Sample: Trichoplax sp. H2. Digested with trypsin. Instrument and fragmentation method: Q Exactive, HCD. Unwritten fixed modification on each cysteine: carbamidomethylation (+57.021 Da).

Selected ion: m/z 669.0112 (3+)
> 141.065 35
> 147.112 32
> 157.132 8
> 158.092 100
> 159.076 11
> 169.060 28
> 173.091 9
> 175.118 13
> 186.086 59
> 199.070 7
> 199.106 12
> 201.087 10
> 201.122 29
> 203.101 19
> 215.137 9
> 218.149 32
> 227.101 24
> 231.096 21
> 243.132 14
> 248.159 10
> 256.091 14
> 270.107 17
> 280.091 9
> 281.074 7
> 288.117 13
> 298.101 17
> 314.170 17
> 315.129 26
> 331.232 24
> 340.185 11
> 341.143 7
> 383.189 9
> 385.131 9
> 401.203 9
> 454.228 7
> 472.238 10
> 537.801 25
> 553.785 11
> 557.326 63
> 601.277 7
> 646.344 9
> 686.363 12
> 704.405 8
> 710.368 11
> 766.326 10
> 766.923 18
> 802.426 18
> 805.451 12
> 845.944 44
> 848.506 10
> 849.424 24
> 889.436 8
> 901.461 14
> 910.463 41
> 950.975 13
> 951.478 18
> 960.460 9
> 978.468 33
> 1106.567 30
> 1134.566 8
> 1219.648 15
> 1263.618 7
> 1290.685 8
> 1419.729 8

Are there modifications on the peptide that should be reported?
Modifications to report: none.

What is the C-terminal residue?
Lysine, i.e. K.

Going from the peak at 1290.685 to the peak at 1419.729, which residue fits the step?
The match is glutamate (E): gap 129.044, residue mass 129.043.

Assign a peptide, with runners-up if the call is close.
NAESAIEALKEYEPELAK
Est. probability: 99%

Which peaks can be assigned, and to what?
mz,ion
141.065,SA-18 internal
147.112,y1
158.092,a2
159.076,SA internal
169.060,b2-17
173.091,AE-28 internal
186.086,b2
199.106,EP-28 internal
201.087,AE internal
201.122,y2-17
215.137,IE-28 internal
218.149,y2
227.101,EP internal
243.132,IE internal
270.107,AES-18 internal
288.117,AES internal
298.101,b3-17
314.170,AIE internal
315.129,b3
331.232,y3
340.185,PEL internal
385.131,b4-17
401.203,ESAI internal
553.785,y9^2+
557.326,y5
686.363,y6
710.368,y12^2+
802.426,y14^2+
845.944,y15^2+
849.424,y7
901.461,y16-18^2+
910.463,y16^2+
960.460,y8-18
978.468,y8
1106.567,y9
1219.648,y10
1290.685,y11
1419.729,y12